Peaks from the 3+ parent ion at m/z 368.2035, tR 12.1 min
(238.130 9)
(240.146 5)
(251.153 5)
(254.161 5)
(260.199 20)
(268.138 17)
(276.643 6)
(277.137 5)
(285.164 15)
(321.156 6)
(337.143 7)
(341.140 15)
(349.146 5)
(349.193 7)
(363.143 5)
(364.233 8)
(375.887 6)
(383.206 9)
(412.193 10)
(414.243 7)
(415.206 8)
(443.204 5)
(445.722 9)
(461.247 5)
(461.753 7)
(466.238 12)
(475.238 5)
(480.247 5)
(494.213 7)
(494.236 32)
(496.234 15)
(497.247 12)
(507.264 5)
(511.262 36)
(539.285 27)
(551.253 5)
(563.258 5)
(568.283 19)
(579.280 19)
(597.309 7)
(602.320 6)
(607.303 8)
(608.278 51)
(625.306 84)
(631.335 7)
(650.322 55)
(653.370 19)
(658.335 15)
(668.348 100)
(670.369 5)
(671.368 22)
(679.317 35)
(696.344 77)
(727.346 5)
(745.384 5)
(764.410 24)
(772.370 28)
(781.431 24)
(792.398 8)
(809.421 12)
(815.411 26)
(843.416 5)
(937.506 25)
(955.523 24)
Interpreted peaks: [(260.199, "y2 +LK"), (414.243, "y7^2"), (658.335, "b5"), (843.416, "b7 +NA"), (653.370, "y6-18"), (321.156, "b5-17^2")]
Peptide candidates:
#1 FQRPENALK [0.90]
Mods: none
Chemical formula: C49H79N15O14
Calculated mass: 1101.5931 Da
Precursor mass error: -4.0 ppm
Matched intensity: 7%
Backbone bonds with an ion: 3 of 8
Source protein: Eukaryotic translation initiation factor 3 subunit A (Eif3a, P23116)
Position in protein: 5-13
Species: Mus musculus
Precursor neutral mass: 1101.589 Da
Order not fixed by the main ion series: F1-Q2, R3-E5, N6-A7, L8-K9

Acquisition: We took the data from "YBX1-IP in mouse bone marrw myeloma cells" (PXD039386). The sample comes from Mus musculus. Recorded for this sample: material: bone marrow myeloma cells; treatment: immunoprecipitation with anti-YBX1 antibody; extract: YBX1 immunoprecipitate, in-gel trypsin digest. enzyme=trypsin. Instrument and fragmentation method: Q Exactive HF, CID.